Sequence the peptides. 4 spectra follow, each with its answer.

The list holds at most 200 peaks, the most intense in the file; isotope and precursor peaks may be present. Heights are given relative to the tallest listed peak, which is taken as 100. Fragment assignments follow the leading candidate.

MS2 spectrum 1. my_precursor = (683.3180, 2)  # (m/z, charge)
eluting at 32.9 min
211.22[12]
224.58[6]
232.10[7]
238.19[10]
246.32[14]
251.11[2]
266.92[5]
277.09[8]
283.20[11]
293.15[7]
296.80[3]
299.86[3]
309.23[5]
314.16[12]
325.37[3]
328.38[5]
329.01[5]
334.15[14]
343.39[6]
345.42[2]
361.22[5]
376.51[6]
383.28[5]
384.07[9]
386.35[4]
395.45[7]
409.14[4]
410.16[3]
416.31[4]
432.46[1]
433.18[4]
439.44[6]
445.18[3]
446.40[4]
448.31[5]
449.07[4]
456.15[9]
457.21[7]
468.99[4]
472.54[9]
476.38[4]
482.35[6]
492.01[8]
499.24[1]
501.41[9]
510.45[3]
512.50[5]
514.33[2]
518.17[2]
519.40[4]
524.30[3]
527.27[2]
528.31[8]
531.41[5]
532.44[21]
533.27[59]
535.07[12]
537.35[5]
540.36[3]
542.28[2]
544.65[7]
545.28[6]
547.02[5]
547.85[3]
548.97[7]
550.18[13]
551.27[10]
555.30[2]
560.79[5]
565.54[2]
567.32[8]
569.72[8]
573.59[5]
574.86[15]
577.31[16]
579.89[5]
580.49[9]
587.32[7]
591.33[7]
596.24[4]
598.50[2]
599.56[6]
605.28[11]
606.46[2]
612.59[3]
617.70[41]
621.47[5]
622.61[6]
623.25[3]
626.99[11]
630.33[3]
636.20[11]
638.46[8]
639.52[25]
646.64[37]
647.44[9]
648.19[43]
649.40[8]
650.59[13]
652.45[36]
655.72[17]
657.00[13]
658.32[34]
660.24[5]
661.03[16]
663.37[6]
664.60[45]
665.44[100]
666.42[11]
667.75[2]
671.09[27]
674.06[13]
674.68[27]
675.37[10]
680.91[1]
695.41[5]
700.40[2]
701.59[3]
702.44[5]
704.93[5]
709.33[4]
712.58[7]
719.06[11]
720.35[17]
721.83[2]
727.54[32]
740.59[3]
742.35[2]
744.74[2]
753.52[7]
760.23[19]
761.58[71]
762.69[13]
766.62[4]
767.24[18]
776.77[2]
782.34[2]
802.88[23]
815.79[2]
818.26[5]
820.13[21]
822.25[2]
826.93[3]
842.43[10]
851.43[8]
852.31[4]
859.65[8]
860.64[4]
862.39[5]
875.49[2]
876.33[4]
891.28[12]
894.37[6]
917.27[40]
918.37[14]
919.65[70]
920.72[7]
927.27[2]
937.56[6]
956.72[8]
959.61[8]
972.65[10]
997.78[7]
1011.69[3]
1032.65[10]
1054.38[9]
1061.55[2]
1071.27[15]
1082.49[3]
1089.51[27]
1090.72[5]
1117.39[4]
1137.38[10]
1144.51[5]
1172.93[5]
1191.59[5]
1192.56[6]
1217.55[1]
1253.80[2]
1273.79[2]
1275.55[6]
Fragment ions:
m/z 361.22: y3
m/z 476.38: y4
m/z 533.27: y5
m/z 648.19: y6
m/z 761.58: y7
m/z 917.27: y9
m/z 1032.65: y10
m/z 1089.51: y11
m/z 626.99: y12^2
m/z 277.09: b2
m/z 334.15: b3
m/z 605.28: b6
m/z 1191.59: b12
m/z 630.33: y6-H2O
m/z 842.43: y8-H2O
m/z 587.32: b6-H2O
m/z 674.68: p-H2O^2
m/z 606.46: b6 iso1
m/z 762.69: y7 iso1
m/z 918.37: y9 iso1
Top hit: IYGDGVIDGN[Deamidated]GER
Estimated confidence: high, 85%
Explained intensity: 21% | Cleavages seen: 10 of 12 | Order not shown by the fragments: G5-V6, G11-E12

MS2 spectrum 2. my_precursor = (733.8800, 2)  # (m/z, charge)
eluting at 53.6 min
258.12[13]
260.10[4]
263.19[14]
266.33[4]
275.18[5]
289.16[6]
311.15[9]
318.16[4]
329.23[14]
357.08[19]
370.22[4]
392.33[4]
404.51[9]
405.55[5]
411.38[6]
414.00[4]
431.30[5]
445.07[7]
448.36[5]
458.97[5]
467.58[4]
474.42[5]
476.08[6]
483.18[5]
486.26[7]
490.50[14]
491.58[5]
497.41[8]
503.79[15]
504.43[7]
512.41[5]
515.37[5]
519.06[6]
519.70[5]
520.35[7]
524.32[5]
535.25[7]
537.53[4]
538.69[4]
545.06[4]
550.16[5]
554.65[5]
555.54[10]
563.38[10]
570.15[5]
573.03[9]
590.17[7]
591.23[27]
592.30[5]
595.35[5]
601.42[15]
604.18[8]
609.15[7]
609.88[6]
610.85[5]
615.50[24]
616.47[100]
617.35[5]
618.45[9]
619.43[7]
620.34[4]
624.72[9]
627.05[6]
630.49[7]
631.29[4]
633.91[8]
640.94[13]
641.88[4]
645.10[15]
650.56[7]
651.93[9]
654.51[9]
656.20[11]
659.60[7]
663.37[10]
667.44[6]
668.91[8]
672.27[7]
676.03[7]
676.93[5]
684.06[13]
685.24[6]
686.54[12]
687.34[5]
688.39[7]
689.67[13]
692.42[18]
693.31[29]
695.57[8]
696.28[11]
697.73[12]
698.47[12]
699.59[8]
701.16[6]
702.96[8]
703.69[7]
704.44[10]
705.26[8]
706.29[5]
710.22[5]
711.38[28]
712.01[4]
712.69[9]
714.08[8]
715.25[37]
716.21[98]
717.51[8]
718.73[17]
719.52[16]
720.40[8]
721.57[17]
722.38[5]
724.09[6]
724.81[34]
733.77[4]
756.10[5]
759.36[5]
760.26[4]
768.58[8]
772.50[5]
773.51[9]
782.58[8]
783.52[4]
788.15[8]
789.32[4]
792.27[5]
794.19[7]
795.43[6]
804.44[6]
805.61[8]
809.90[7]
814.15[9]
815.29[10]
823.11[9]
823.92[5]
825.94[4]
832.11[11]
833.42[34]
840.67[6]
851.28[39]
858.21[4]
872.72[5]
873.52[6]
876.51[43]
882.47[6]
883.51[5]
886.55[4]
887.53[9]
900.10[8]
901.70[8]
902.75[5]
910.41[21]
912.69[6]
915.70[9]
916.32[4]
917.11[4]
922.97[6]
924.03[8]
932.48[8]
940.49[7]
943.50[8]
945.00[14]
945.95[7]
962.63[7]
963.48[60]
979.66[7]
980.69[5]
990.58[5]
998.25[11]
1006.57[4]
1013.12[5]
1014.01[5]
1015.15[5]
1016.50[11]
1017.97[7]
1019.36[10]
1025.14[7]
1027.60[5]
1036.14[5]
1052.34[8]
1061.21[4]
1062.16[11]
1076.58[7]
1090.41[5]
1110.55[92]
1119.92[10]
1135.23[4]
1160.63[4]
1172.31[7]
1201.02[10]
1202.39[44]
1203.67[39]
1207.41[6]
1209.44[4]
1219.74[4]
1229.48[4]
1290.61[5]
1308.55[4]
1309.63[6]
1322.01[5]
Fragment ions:
m/z 616.47: y6
m/z 876.51: y8
m/z 963.48: y9
m/z 1110.55: y10
m/z 698.47: y13^2
m/z 258.12: b3
m/z 357.08: b4
m/z 591.23: b6
m/z 851.28: b8
m/z 1019.36: b10
m/z 711.38: y7-H2O
m/z 486.26: b5-H2O
m/z 833.42: b8-H2O
m/z 563.38: a6
m/z 329.23: a4 or y3-H2O
m/z 724.81: p-H2O^2
m/z 592.30: b6 iso1
m/z 617.35: y6 iso1
Top hit: AEGVFSFLPATQ[Deamidated]AK
Estimated confidence: high, 90%
Explained intensity: 27% | Cleavages seen: 7 of 13 | Order not shown by the fragments: E2-G3, F7-L8, P9-A10, T11-K14

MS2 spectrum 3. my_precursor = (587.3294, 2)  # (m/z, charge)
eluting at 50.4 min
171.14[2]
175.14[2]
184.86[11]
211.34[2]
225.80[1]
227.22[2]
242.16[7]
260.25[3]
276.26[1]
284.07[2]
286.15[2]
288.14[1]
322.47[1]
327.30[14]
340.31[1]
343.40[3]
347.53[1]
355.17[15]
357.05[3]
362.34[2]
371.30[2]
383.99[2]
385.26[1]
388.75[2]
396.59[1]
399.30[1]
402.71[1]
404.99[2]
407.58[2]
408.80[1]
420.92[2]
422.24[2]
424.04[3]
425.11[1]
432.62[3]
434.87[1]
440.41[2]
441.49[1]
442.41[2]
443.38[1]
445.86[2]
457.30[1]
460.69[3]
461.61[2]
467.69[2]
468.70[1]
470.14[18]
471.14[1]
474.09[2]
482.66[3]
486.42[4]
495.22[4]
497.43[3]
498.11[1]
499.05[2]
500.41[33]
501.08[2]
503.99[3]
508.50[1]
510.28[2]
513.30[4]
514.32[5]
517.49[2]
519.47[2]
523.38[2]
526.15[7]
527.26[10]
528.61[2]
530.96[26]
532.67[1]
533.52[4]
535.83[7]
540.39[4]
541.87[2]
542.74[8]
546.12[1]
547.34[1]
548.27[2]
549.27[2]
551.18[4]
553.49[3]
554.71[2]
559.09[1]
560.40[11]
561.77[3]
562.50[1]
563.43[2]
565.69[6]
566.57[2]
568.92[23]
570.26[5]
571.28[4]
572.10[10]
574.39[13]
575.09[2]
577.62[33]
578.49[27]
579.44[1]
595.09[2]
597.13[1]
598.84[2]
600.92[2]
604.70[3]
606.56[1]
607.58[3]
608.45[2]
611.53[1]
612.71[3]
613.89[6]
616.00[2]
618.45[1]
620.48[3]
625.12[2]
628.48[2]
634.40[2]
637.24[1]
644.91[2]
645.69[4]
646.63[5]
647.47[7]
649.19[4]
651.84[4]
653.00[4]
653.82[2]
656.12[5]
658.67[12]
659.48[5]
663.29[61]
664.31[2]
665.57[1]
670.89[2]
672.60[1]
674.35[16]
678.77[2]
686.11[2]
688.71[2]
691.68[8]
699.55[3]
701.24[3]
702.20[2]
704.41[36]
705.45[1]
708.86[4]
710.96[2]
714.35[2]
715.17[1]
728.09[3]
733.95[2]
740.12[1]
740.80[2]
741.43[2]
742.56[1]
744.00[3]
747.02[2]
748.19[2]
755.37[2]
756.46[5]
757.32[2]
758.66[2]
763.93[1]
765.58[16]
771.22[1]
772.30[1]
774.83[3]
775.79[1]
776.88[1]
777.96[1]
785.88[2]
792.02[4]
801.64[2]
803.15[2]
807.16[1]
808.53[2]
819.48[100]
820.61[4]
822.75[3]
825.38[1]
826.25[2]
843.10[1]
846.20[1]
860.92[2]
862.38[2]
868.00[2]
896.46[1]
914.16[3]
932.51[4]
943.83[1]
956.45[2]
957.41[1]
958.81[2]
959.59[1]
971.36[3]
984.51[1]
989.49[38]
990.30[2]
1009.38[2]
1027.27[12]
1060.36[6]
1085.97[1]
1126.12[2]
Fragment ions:
m/z 260.25: y2
m/z 500.41: y4
m/z 704.41: y6
m/z 819.48: y7
m/z 932.51: y8
m/z 989.49: y9
m/z 530.96: y10^2
m/z 355.17: b4
m/z 470.14: b5
m/z 527.26: b6
m/z 674.35: b7
m/z 327.30: a4
m/z 471.14: b5 iso1
m/z 705.45: y6 iso1
m/z 820.61: y7 iso1
m/z 990.30: y9 iso1
Top hit: LAGIDGFPE[Methyl]LK
Estimated confidence: high, 90%
Explained intensity: 33% | Cleavages seen: 8 of 10 | Order not shown by the fragments: P8-E9, L10-K11

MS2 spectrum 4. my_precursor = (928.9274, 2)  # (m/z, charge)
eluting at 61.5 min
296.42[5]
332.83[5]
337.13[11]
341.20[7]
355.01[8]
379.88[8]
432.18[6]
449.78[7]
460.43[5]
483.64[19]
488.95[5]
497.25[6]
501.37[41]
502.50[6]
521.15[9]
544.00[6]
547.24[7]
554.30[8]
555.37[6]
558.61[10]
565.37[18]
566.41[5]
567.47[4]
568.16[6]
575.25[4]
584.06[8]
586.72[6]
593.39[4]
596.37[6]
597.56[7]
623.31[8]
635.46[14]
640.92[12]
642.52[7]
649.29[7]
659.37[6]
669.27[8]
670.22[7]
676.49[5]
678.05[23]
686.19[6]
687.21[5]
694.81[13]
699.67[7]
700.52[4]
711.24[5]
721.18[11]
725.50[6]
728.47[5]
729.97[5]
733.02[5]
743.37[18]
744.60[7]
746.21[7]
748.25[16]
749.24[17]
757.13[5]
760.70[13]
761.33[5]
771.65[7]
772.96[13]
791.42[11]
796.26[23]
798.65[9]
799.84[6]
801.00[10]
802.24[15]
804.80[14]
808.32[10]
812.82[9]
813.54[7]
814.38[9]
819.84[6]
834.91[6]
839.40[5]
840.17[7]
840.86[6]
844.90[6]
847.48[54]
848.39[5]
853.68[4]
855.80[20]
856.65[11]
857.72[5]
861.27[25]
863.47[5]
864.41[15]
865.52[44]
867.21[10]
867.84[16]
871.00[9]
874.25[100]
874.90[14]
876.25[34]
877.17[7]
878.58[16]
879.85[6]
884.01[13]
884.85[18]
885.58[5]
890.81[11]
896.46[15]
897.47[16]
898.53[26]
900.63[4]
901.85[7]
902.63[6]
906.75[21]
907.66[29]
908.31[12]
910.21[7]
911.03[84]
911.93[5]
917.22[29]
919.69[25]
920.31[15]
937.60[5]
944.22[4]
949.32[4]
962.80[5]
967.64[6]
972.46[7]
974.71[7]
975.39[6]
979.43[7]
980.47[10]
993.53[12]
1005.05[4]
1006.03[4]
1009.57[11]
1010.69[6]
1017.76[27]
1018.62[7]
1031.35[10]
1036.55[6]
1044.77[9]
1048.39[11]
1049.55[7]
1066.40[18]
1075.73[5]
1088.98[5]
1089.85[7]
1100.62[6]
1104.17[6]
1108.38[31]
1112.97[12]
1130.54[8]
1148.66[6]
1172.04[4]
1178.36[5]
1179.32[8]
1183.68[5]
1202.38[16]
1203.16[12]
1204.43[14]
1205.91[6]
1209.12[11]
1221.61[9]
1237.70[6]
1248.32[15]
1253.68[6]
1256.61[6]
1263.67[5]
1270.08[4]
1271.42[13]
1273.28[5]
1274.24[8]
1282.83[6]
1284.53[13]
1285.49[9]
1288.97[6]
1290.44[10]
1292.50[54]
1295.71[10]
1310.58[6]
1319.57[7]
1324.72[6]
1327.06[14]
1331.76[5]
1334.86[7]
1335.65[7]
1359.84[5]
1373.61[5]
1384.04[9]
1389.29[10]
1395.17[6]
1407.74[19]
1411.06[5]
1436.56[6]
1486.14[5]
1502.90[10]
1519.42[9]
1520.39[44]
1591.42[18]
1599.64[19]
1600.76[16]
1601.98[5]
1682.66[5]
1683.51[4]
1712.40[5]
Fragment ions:
m/z 337.13: y3
m/z 565.37: y5
m/z 678.05: y6
m/z 791.42: y7
m/z 993.53: y9
m/z 1108.38: y10
m/z 1221.61: y11
m/z 1335.65: y12
m/z 1436.56: y13
m/z 749.24: b6
m/z 864.41: b7
m/z 979.43: b8
m/z 1066.40: b9
m/z 1179.32: b10
m/z 1292.50: b11
m/z 1407.74: b12
m/z 1520.39: b13
m/z 975.39: y9-H2O
m/z 1204.43: y11-NH3
m/z 1048.39: b9-H2O
m/z 721.18: a6
m/z 919.69: p-H2O^2
m/z 566.41: y5 iso1
m/z 1049.55: b9-H2O iso1
Top hit: FIC[Carbamidomethyl]TNLDN[Deamidated]SLLDIAC[Carbamidomethyl]S
Estimated confidence: very high, 98%
Explained intensity: 17% | Cleavages seen: 11 of 15 | Order not shown by the fragments: F1-C3, A14-S16

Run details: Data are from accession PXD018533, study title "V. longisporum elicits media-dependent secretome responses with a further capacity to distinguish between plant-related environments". This sample is of Verticillium longisporum origin. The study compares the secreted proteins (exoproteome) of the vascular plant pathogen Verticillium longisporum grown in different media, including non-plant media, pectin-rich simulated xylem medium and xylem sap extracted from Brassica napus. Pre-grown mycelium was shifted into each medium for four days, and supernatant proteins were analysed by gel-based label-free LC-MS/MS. Conditions of this sample: strain: Vl43; material: culture supernatant (exoproteome); medium: simulated xylem medium; time: 4 days in test medium after 4 days pre-culture. Digested with trypsin. The spectra come from LTQ Orbitrap Velos, and fragmentation was by CID. Fragment m/z values are accurate only to about 0.5.